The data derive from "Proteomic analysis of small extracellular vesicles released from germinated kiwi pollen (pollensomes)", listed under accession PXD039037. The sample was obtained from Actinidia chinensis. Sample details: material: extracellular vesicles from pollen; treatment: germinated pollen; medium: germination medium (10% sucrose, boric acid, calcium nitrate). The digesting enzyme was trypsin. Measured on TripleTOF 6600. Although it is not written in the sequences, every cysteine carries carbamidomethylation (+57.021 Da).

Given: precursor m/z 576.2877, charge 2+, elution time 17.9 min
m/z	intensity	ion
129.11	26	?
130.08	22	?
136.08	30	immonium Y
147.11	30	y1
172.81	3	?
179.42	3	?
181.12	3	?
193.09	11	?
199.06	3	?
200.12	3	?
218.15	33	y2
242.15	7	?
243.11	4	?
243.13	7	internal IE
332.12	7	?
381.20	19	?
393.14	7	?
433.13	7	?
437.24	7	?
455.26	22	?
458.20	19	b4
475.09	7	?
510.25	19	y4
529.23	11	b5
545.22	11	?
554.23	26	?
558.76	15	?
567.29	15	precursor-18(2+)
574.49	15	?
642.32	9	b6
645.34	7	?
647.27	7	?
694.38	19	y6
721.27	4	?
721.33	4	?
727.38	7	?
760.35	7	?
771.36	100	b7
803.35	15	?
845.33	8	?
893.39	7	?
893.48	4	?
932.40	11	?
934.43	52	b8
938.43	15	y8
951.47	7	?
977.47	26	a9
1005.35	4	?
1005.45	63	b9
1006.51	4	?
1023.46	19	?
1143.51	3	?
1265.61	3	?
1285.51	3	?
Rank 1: GREDAIEYAK
Confidence in the match: confident
Molecular formula: C49H78N14O18 | Monoisotopic mass: 1150.5619 Da | Precursor error: -0.9 ppm | Share of listed intensity explained: 56% | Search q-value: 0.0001 | Order not shown by the fragments: G1-R2, E3-D4